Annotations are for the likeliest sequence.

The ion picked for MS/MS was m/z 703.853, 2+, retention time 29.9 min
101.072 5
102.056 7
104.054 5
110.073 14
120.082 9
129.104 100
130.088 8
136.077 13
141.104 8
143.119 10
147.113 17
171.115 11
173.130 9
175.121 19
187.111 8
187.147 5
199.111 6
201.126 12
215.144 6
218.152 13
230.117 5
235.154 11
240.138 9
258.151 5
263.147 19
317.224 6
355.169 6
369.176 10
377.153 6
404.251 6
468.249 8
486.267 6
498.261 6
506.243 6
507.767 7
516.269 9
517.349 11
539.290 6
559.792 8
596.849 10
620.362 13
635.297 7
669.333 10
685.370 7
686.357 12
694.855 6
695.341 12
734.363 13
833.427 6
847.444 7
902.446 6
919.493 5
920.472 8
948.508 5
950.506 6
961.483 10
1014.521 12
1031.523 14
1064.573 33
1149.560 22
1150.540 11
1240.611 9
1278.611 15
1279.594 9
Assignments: 175.121: y1 +R, 506.243: y4 +AME, 635.297: y5 +E, 734.363: y6 +V, 847.444: y7 +I, 961.483: y8 +N, 1149.560: y10 +GM, 1278.611: y11 +E, 258.151: b2 +KE, 240.138: b2-18, 694.855: prec-18(2+), 695.341: prec-17(2+), 102.056: immonium E, 104.054: immonium M
Top hit: KEGMNIVEAMER - 90%
Modifications: none; Molecular formula: C57H99N17O20S2; Monoisotopic mass: 1405.6694 Da; Intensity explained: 21%; Bond coverage: 8 of 11; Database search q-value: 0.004; Neutral mass: 1405.691 Da; Residues whose order the peaks leave open: G3-M4, A9-E11

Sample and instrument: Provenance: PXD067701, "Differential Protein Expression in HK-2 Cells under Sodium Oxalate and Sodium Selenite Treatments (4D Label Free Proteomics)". Sample origin: Homo sapiens. The sample: strain: HK-2; material: cells. Digest: trypsin. Measured on Q Exactive (HCD).